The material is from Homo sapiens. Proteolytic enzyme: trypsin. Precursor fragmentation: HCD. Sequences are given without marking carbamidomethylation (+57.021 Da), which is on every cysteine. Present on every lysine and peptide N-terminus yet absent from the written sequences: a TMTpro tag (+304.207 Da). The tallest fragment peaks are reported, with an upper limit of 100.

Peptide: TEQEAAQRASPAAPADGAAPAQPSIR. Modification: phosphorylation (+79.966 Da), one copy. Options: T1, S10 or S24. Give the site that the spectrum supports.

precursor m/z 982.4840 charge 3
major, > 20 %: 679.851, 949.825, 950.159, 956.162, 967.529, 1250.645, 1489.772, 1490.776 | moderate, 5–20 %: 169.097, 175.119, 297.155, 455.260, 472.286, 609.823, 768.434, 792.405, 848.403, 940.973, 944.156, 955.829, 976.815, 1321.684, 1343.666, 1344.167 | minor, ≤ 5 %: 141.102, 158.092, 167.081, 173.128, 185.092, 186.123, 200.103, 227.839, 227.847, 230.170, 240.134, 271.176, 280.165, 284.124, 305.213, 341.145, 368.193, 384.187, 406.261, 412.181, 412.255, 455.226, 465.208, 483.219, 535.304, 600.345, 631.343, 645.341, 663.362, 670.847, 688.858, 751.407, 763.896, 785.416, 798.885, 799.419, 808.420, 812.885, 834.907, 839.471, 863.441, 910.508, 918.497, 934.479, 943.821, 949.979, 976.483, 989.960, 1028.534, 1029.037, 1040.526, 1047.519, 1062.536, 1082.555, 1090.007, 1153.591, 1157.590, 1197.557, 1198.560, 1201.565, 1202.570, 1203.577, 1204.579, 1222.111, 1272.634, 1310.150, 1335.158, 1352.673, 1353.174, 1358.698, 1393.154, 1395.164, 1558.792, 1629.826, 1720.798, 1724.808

The modification is placed on S10, which gives TEQEAAQRAS(+79.97)PAAPADGAAPAQPSIR. On the basis of b2 at 535.304, b8^2+ at 609.823 and b4 at 792.405, the site that fits is S10, not T1. The ions y10 at 967.529, y13 at 1250.645 and y16 at 1489.772 fit S10 and not S24.

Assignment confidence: very strong, 99%
Identified fragments:
ion	m/z
int PA-28	141.102
y1-17	158.092
int PS-18	167.081
int PA	169.097
y1	175.119
int PS	185.092
int AQ	200.103
int PAA	240.134
y2-17	271.176
int PAD	284.124
int PAQ	297.155
intact tag	305.213
int PADG	341.145
int APAQ	368.193
int AQPS	384.187
b1	406.261
int PADGA	412.181
y4-17	455.260
y4	472.286
int PADGAA	483.219
b2	535.304
y5	600.345
b8^2+	609.823
b9^2+	645.341
b3	663.362
b10-98^2+	679.851
y7-17	751.407
b12-98^2+	763.896
y7	768.434
b4	792.405
b13-98^2+	799.419
b12^2+	812.885
y8	839.471
b13^2+	848.403
b5	863.441
y9	910.508
b6	934.479
b16-98^2+	940.973
prec-98^3+	949.825
y10	967.529
prec-18^3+	976.483
prec-17^3+	976.815
b16^2+	989.960
y22-98^2+	1028.534
y22-98^2+ 13C	1029.037
b19-98^2+	1040.526
b7	1062.536
y11	1082.555
y12	1153.591
y24-17^2+	1197.557
y13	1250.645
y14	1321.684
b10-98	1358.698
y16	1489.772
y16 13C	1490.776
y17-98	1558.792
y18-98	1629.826